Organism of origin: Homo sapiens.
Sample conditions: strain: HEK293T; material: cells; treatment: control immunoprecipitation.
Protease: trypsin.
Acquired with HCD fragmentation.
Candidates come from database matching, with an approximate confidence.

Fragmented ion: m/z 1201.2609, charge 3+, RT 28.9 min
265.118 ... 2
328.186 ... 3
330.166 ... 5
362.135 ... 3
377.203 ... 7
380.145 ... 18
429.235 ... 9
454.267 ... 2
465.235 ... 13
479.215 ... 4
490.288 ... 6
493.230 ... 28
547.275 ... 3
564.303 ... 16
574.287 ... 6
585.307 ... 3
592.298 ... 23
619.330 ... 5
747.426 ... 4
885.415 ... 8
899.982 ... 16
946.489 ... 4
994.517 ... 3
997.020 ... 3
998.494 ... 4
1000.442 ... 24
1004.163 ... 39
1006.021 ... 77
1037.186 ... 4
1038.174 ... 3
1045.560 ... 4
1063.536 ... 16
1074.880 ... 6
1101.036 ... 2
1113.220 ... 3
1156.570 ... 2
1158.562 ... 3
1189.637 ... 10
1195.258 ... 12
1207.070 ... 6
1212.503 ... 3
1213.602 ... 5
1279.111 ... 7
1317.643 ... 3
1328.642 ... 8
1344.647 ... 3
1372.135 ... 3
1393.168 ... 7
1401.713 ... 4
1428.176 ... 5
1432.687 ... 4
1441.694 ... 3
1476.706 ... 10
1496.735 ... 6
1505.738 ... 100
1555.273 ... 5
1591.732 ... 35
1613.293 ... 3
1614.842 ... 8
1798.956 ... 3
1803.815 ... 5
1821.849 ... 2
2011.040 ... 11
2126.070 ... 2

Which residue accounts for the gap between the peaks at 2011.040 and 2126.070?
Gap 115.030: aspartate (D), residue mass 115.027.

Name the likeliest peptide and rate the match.
* YTDLVPKEVMNADDPDLQRPDEEAIKEITEK (high)

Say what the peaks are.
mz,ion
1505.738,y26++
1006.021,y17++
1591.732,b14
493.230,b4
592.298,b5
380.145,b3
1063.536,y18++
899.982,y15++
564.303,a5
465.235,b8-NH3++
1195.258,precursor-H2O+++
2011.040,y17
1476.706,b13
1189.637,y10
429.235,int. TDLV
1328.642,y23++
1279.111,y22++
377.203,y3
1393.168,y24++
1496.735,y26-H2O++
1207.070,b21++
574.287,b5-H2O
490.288,y4
1074.880,y28+++
1555.273,y27++
619.330,y5
1428.176,b25++
330.166,int. TDL
1803.815,b16
946.489,b8
1045.560,b9
747.426,y6
1401.713,y12
1613.293,b28++
997.020,y17-H2O++
328.186,int. DLV
362.135,b3-H2O
1344.647,b12-NH3
1113.220,y29+++
585.307,int. PKEVM
1798.956,y15
1156.570,y20++
1101.036,b19++
2126.070,y18
454.267,int. VPKE
265.118,b2